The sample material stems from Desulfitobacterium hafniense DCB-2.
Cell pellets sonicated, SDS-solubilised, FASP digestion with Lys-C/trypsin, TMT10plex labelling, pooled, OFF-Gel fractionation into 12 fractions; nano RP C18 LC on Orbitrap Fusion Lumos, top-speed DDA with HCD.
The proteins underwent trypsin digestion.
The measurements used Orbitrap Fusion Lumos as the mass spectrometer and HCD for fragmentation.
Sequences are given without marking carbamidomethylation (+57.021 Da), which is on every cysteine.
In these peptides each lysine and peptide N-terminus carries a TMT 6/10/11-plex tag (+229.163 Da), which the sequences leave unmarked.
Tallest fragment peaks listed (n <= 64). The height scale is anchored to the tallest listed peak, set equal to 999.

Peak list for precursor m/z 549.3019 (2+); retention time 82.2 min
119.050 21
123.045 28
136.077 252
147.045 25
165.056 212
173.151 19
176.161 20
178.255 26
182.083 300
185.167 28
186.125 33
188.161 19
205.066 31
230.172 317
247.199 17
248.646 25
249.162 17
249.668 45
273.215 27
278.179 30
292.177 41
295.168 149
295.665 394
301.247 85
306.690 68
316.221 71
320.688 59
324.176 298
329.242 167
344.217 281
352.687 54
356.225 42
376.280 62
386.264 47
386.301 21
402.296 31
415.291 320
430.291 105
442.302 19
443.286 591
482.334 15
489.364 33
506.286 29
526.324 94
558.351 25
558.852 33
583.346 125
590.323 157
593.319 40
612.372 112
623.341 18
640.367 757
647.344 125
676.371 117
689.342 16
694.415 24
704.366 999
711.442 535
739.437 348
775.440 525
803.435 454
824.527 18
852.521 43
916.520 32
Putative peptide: NVM(ox)GGVLY
Match probability: 0.99
PTMs: oxidation on M3
Chemical formula: C46[13C]4H81N10[15N]O14S
Monoisotopic mass: 1096.5790 Da
Error: +9.4 ppm
Intensity explained: 67%
Backbone bonds with an ion: 7 of 7
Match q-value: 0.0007
Protein: Electron-transferring-flavoprotein dehydrogenase (Dhaf_2774, B8FX79)
Residues: 42-49
Organism: Desulfitobacterium hafniense
Specificity: one end was not made by the enzyme
Residues whose order the peaks leave open: none
Interpreted peaks: 136.077 is imm(Y) | 182.083 is y1 | 205.066 is int(M(ox)G) | 230.172 is tag ion | 295.168 is y2 | 316.221 is a1 | 344.217 is b1 | 415.291 is a2 | 443.286 is b2 | 526.324 is b3-CH4SO | 583.346 is b4-CH4SO | 590.323 is b3 | 640.367 is b5-CH4SO | 647.344 is b4 | 676.371 is a5 | 704.366 is b5 | 739.437 is b6-CH4SO | 775.440 is a6 | 803.435 is b6 | 852.521 is b7-CH4SO | 916.520 is b7